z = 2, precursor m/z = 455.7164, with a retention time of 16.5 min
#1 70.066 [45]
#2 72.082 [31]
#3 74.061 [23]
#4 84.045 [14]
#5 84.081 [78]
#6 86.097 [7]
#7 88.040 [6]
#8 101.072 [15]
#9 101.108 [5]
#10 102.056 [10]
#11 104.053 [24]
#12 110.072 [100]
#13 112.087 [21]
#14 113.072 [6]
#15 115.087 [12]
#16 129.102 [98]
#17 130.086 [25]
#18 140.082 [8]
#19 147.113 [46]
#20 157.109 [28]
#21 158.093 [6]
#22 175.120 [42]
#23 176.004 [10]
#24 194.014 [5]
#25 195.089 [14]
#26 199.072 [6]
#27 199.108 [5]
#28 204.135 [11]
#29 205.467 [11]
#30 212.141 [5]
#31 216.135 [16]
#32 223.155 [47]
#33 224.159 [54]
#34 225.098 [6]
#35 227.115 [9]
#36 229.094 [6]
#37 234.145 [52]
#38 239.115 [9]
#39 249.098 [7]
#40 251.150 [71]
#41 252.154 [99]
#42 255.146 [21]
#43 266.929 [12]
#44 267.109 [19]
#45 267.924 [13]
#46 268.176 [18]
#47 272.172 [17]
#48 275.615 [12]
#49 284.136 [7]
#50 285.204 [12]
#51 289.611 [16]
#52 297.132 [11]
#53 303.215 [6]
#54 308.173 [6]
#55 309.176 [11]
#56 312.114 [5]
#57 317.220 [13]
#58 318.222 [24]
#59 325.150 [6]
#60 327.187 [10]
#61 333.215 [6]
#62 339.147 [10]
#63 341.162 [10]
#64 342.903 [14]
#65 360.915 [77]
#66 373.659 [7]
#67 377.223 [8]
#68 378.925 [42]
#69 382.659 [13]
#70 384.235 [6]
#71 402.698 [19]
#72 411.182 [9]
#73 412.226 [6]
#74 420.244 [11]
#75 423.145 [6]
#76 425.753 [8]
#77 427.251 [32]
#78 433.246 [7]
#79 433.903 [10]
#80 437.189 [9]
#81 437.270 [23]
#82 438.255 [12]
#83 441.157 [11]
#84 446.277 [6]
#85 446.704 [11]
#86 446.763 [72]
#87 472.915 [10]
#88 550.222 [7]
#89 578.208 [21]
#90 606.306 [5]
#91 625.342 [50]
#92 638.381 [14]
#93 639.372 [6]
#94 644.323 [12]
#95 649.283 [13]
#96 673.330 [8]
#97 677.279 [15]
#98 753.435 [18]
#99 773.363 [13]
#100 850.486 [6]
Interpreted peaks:
110.072,imm. H
129.102,y1-H2O
84.081,imm. K-NH3
234.145,y2
147.113,y1
72.082,imm. V
130.086,y1-NH3
578.208,b4
267.109,b2
289.611,b4²⁺
216.135,y2-H2O
677.279,b5
84.045,imm. E-H2O
649.283,a5
382.659,b6²⁺
773.363,y6
644.323,y5
441.157,b3
446.704,parent-H2O²⁺
339.147,b5²⁺
102.056,imm. E
239.115,a2
411.182,internal C(pam)HV
249.098,b2-H2O
550.222,a4
373.659,b6-H2O²⁺
423.145,b3-H2O
333.215,y3
101.108,imm. K
Top candidate: HEC(pam)HVSK
Confidence: 0.90
Runners-up: nothing close
Chemical formula: C37H59N13O12S
Monoisotopic mass: 909.4127 Da
Precursor error: +6.1 ppm
Explained intensity: 35%
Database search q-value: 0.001
Protein match: Protein TASOR (TASOR, Q9UK61)
Location: 275-281
Protein's organism: Homo sapiens
Measured neutral mass: 909.418 Da

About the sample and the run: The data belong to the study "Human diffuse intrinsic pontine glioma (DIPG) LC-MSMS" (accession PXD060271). Origin (species): Homo sapiens. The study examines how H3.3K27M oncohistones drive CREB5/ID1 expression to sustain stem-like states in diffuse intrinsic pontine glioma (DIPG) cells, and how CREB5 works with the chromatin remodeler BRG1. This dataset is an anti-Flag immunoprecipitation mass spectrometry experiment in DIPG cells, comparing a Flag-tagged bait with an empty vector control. The digest was prepared with trypsin. Note that the data were acquired on Q Exactive HF with HCD fragmentation.